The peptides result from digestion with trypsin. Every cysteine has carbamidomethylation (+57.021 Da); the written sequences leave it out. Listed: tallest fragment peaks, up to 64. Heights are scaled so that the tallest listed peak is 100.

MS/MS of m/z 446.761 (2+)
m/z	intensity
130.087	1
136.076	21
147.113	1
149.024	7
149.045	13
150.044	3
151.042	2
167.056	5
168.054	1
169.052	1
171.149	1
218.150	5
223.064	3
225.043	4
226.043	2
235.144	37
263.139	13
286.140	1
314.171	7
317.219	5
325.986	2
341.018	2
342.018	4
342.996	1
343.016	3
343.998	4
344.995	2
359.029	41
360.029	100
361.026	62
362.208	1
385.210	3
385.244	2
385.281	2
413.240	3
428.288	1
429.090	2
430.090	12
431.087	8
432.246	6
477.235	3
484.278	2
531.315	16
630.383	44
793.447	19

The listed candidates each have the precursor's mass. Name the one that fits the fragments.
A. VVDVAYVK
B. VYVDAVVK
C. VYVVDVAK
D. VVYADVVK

It is C, VYVVDVAK. For the b and y ions, the match counts are 5 for A, 7 for B, 9 for C and 4 for D.

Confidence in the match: 99%
Explained peaks:
| m/z | ion |
|---|---|
| 147.113 | y1 |
| 218.150 | y2 |
| 317.219 | y3 |
| 432.246 | y4 |
| 531.315 | y5 |
| 630.383 | y6 |
| 793.447 | y7 |
| 263.139 | b2 |
| 362.208 | b3 |
| 130.087 | y1-17 |
| 235.144 | a2 |
| 286.140 | DVA internal |
| 314.171 | VVD internal |
| 385.210 | VDVA internal |
| 413.240 | VVDV internal |
| 477.235 | YVVD internal |
| 136.076 | Y immonium |